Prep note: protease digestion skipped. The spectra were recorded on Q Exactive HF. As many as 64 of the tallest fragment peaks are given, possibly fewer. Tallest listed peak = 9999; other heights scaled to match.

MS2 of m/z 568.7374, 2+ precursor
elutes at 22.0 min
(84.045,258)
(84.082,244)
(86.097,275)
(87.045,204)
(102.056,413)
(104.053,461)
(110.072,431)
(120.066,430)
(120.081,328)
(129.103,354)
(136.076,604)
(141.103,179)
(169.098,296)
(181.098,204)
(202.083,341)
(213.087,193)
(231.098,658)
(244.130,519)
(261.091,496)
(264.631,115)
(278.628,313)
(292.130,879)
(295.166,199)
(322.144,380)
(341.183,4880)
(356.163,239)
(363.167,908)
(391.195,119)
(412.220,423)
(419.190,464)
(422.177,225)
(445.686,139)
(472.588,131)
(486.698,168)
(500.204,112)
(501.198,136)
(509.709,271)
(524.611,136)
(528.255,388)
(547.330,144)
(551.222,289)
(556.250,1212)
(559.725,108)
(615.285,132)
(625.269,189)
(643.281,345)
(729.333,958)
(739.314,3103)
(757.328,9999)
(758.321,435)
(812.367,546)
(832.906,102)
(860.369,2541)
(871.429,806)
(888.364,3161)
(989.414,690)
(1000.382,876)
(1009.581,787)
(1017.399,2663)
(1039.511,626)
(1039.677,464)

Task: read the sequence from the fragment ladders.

Precursor (2+) at m/z 568.7374: neutral mass 1135.460 Da.

We read the b series from the N-terminus, starting from a proton (1.007):
b? 419.190: +418.183 = a gap of unknown composition
b? 556.250: +137.060 = H
b? 643.281: +87.031 = S
b? 757.328: +114.047 = N
b? 888.364: +131.036 = M
b? 1017.399: +129.035 = E
From the last b ion to the whole peptide (MH+, less water): 101.06 = T

That gives (418.183 Da)HSNMET; these steps do not settle the rest.

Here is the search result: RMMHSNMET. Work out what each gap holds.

RMM accounts for the 418.183 gap (calc. 418.182).
Total: 1135.457 Da calculated, 1135.460 Da from the precursor.

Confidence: very strong, 99%
Assigned peaks: 120.066 (y1) | 419.190 (b3) | 556.250 (b4) | 278.628 (b4^2) | 643.281 (b5) | 322.144 (b5^2) | 757.328 (b6) | 888.364 (b7) | 1017.399 (b8) | 102.056 (y1-18) | 231.098 (y2-18) | 625.269 (b5-18) | 739.314 (b6-18) | 1000.382 (b8-17) | 500.204 (b8-18^2) | 391.195 (a3) | 528.255 (a4) | 615.285 (a5) | 729.333 (a6) | 860.369 (a7) | 989.414 (a8) | 202.083 (int SN) | 261.091 (int ME) | 84.045 (Imm-E-18) | 104.053 (Imm-M) | 110.072 (Imm-H)